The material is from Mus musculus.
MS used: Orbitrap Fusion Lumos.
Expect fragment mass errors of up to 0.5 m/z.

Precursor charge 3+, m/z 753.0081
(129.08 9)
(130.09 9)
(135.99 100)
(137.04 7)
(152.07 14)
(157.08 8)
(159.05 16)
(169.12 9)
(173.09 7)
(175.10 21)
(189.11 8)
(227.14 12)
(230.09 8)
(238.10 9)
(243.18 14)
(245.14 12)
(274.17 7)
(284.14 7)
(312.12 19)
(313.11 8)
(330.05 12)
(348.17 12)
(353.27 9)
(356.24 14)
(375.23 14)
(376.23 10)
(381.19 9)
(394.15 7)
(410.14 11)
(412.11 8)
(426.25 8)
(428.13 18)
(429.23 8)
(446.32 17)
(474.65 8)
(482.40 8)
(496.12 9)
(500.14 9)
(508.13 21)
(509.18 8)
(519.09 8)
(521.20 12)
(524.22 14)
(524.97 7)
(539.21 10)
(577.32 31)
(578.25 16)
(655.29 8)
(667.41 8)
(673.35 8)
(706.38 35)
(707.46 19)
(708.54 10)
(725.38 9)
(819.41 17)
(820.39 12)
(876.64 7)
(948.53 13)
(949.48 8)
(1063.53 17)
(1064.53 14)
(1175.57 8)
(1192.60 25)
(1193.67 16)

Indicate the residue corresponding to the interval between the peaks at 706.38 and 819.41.
The two peaks differ by 113.03; this matches leucine or isoleucine (L/I), residue mass 113.08.

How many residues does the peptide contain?
It contains 20 residues.

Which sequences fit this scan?
1. TSS[Phospho]PAIQNSVEDELEMATVR (0.90)

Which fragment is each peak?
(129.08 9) n/a
(130.09 9) n/a
(135.99 100) n/a
(137.04 7) n/a
(152.07 14) n/a
(157.08 8) y1-H2O
(159.05 16) n/a
(169.12 9) n/a
(173.09 7) n/a
(175.10 21) y1
(189.11 8) b2
(227.14 12) b4^2
(230.09 8) n/a
(238.10 9) n/a
(243.18 14) n/a
(245.14 12) n/a
(274.17 7) y2
(284.14 7) n/a
(312.12 19) n/a
(313.11 8) n/a
(330.05 12) n/a
(348.17 12) n/a
(353.27 9) n/a
(356.24 14) b3
(375.23 14) y3
(376.23 10) n/a
(381.19 9) n/a
(394.15 7) n/a
(410.14 11) n/a
(412.11 8) n/a
(426.25 8) b5-H3PO4
(428.13 18) n/a
(429.23 8) n/a
(446.32 17) y4
(474.65 8) n/a
(482.40 8) n/a
(496.12 9) n/a
(500.14 9) n/a
(508.13 21) n/a
(509.18 8) n/a
(519.09 8) n/a
(521.20 12) n/a
(524.22 14) b5
(524.97 7) n/a
(539.21 10) b6-H3PO4
(577.32 31) y5
(578.25 16) y5 13C
(655.29 8) b12^2
(667.41 8) b7-H3PO4
(673.35 8) n/a
(706.38 35) y6
(707.46 19) y6 13C
(708.54 10) n/a
(725.38 9) n/a
(819.41 17) y7
(820.39 12) y7 13C
(876.64 7) n/a
(948.53 13) y8
(949.48 8) y8 13C
(1063.53 17) y9
(1064.53 14) y9 13C
(1175.57 8) y10-NH3
(1192.60 25) y10
(1193.67 16) y10 13C

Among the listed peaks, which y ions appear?
y1, y2, y3, y4, y5, y6, y7, y8, y9 and y10.

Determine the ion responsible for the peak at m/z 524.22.
m/z: 524.22 | Ion: b5 | Description: the first 5 residues (TSSPA), charge 1+